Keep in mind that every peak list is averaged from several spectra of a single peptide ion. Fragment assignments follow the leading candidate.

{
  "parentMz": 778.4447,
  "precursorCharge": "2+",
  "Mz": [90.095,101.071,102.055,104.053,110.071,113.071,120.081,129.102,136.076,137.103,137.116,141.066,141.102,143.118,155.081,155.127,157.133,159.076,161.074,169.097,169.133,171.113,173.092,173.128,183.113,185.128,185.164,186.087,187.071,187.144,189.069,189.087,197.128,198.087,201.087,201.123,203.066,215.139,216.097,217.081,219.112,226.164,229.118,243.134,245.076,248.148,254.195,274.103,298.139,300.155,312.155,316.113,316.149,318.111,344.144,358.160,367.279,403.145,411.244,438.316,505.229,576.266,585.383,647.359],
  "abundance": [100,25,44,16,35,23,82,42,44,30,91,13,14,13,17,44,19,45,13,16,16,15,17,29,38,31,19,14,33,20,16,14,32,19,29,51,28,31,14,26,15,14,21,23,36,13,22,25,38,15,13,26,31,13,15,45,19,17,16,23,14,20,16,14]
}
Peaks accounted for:
y1-H2O 137.12
immonium F 120.08
b2 201.12
int(DEL) 358.16
immonium E 102.06
y1 155.13
b2-H2O 183.11
b3-H2O 298.14
b3 316.15
a2 173.13
int(SDA) 274.10
y4 438.32
y2 254.20
y3 367.28
y5 585.38
int(VDE) 344.14
int(DELF) 505.23
Match: LSDAKVDELFALVK[+8.0142], firm
Mods: a heavy SILAC label on K14 | Stretches of unproven order: L1-S2, A4-L9

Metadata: Organism of origin: Escherichia coli. Peptides were fragmented with HCD.